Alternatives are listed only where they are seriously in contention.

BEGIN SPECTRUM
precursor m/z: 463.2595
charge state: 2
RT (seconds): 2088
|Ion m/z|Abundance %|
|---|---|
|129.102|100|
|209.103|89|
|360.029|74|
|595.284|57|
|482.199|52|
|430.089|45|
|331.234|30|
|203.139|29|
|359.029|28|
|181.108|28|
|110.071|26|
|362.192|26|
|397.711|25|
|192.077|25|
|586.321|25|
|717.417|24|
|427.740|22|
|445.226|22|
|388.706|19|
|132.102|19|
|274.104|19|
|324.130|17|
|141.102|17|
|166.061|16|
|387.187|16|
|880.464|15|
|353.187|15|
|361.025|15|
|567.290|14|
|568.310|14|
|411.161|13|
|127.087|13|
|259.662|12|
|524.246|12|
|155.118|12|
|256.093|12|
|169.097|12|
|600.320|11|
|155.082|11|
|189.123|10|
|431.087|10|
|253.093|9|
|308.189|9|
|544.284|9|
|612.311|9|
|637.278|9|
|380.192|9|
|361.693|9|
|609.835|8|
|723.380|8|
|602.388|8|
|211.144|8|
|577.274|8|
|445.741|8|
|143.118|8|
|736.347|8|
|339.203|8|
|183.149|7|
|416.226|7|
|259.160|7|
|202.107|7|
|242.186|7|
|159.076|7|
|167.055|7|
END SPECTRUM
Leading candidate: AHDSAIKAL
Conf.: secure, 99%
Formula: C40H68N12O13
Precursor error: +1.7 ppm
Explained intensity: 49%
Cleavages seen: 8 of 8
Protein: DmX-like protein 2 (DMXL2, Q8TDJ6)
Protein positions: 2940-2948
Organism: Homo sapiens
Neutral mass: 924.504 Da
Order taken from the database: none
Peaks accounted for: 132.10 y1, 203.14 y2, 331.23 y3, 602.39 y6, 717.42 y7, 427.74 y8^2, 209.10 b2, 324.13 b3, 411.16 b4, 482.20 b5, 595.28 b6, 723.38 b7, 362.19 b7^2, 397.71 b8^2, 577.27 b6-H2O, 353.19 b7-H2O^2, 388.71 b8-H2O^2, 181.11 a2, 567.29 a6, 159.08 SA internal, 242.19 IK internal, 253.09 HD internal, 256.09 DSA-H2O internal, 274.10 DSA internal, 387.19 DSAI internal, 110.07 immonium H

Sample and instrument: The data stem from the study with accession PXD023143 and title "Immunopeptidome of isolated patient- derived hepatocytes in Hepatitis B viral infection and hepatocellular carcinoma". The biological source of the sample is Homo sapiens. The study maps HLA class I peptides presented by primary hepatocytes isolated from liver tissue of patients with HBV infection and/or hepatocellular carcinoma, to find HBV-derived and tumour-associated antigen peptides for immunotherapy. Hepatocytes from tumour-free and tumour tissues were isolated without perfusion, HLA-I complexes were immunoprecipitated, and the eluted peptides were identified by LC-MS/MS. Digestion protocol: none (no protease). Instrument: Orbitrap Fusion Lumos (fragmentation by HCD).